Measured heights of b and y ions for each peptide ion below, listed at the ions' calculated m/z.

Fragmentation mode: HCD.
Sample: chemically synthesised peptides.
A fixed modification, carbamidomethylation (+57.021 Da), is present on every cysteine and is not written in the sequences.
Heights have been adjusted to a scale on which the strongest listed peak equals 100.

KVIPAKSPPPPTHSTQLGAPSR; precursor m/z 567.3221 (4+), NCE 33
- 674.8521 [100] [y13++]
- 723.3784 [66] [y14++]
- 487.2623 [48] [y5+]
- 771.9048 [33] [y15++]
- 341.2547 [27] [b3+]
- 514.9390 [25] [y15+++]
- 600.3464 [21] [y6+]
- 359.2037 [19] [y3+]
- 482.5880 [18] [y14+++]
- 626.3256 [18] [y12++]
- 175.1190 [13] [y1+]
- 527.2755 [10] [y10++]
- 637.4396 [10] [b6+]
- 509.3446 [9] [b5+]
- 642.6779 [9] [y19+++]
- 728.4050 [9] [y7+]
- 916.4847 [9] [y9+]
- 411.2658 [8] [b8++]
- 829.4526 [8] [y8+]
- 228.1707 [7] [b2+]
- 430.2408 [7] [y4+]
- 362.7394 [6] [b7++]
- 450.2371 [6] [y13+++]
- 815.4208 [6] [y16++]
- 680.3726 [3] [y20+++]
- 1251.6440 [3] [y12+]
- 262.1510 [2] [y2+]
- 459.7922 [2] [b9++]
- 577.7993 [2] [y11++]
- 1053.5436 [2] [y10+]
- 364.7061 [1] [y7++]
- 556.3140 [1] [b16+++]
- 586.6479 [1] [y17+++]

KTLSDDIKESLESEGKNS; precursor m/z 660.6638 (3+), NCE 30
- 660.3199 [100] [b6+]
- 773.4039 [58] [b7+]
- 660.8357 [55] [y12++]
- 621.2839 [48] [y6+]
- 926.4445 [45] [y17++]
- 220.0928 [42] [y2+]
- 405.2092 [42] [y4+]
- 750.3264 [39] [y7+]
- 875.9207 [39] [y16++]
- 880.9493 [39] [b16++]
- 819.3787 [30] [y15++]
- 950.4425 [30] [y9+]
- 604.2937 [24] [y11++]
- 1079.4851 [24] [y10+]
- 863.4105 [21] [y8+]
- 230.1499 [18] [b2+]
- 515.7744 [18] [b9++]
- 816.9018 [18] [b15++]
- 545.2930 [15] [b5+]
- 559.2904 [15] [b10++]
- 788.3911 [15] [b14++]
- 106.0499 [12] [y1+]
- 343.2340 [12] [b3+]
- 348.1878 [12] [y3+]
- 534.2518 [12] [y5+]
- 615.8325 [12] [b11++]
- 680.3538 [12] [b12++]
- 901.4989 [12] [b8+]
- 718.3492 [9] [y13++]
- 723.8698 [9] [b13++]
- 430.2660 [6] [b4+]
- 451.2531 [6] [b8++]
- 775.8627 [6] [y14++]
- 937.9707 [6] [b17++]
- 1030.5415 [6] [b9+]
- 1207.5801 [6] [y11+]

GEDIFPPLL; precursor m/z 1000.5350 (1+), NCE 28
- 439.2915 [100] [y4+]
- 342.2387 [5] [y3+]
- 586.3599 [4] [y5+]
- 302.0983 [3] [b3+]
- 415.1823 [3] [b4+]
- 562.2507 [2] [b5+]
- 659.3035 [2] [b6+]
- 869.4404 [2] [b8+]

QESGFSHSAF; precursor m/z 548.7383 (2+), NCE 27
- 839.3682 [100] [y8+]
- 166.0863 [99] [y1+]
- 752.3362 [45] [y7+]
- 258.1085 [40] [b2+]
- 420.1878 [31] [y8++]
- 695.3148 [31] [y6+]
- 237.1234 [24] [y2+]
- 461.2143 [17] [y4+]
- 466.1989 [15] [b9++]
- 968.4108 [11] [y9+]
- 348.1610 [10] [y6++]
- 324.1554 [9] [y3+]
- 430.6803 [9] [b8++]
- 387.1643 [7] [b7++]

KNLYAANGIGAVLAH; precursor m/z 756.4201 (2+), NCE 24
- 156.0768 [100] [y1+]
- 227.1139 [31] [y2+]
- 993.5476 [26] [y11+]
- 1356.7634 [22] [b14+]
- 922.5105 [19] [y10+]
- 567.3250 [18] [y6+]
- 340.1979 [17] [y3+]
- 1156.6110 [16] [y12+]
- 1172.6422 [16] [b12+]
- 851.4734 [13] [y9+]
- 945.5153 [13] [b9+]
- 1285.7263 [12] [b13+]
- 590.3297 [11] [b5+]
- 1269.6949 [10] [y13+]
- 356.2292 [9] [b3+]
- 737.4304 [9] [y8+]
- 661.3668 [8] [b6+]
- 510.3035 [7] [y5+]
- 519.2925 [7] [b4+]
- 586.8248 [7] [b12++]
- 243.1452 [6] [b2+]
- 537.2905 [6] [b11++]
- 439.2664 [5] [y4+]
- 678.8853 [5] [b14++]

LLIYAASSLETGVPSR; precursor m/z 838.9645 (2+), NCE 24
- 359.2037 [100] [y3+]
- 1103.5691 [64] [y11+]
- 1337.6696 [57] [y13+]
- 1032.5320 [55] [y10+]
- 227.1754 [46] [b2+]
- 1174.6062 [46] [y12+]
- 945.5000 [37] [y9+]
- 745.3839 [29] [y7+]
- 858.4680 [28] [y8+]
- 340.2595 [24] [b3+]
- 515.2936 [21] [y5+]
- 1450.7537 [19] [y14+]
- 616.3413 [17] [y6+]
- 574.3599 [14] [b5+]
- 645.3970 [11] [b6+]
- 503.3228 [8] [b4+]
- 669.3384 [8] [y13++]
- 1318.7253 [8] [b13+]
- 725.8804 [7] [y14++]
- 458.2722 [6] [y4+]
- 732.4291 [6] [b7+]
- 1061.5878 [5] [b10+]
- 1219.6569 [5] [b12+]
- 175.1190 [4] [y1+]
- 819.4611 [4] [b8+]
- 1162.6354 [4] [b11+]
- 587.8068 [2] [y12++]
- 932.5452 [2] [b9+]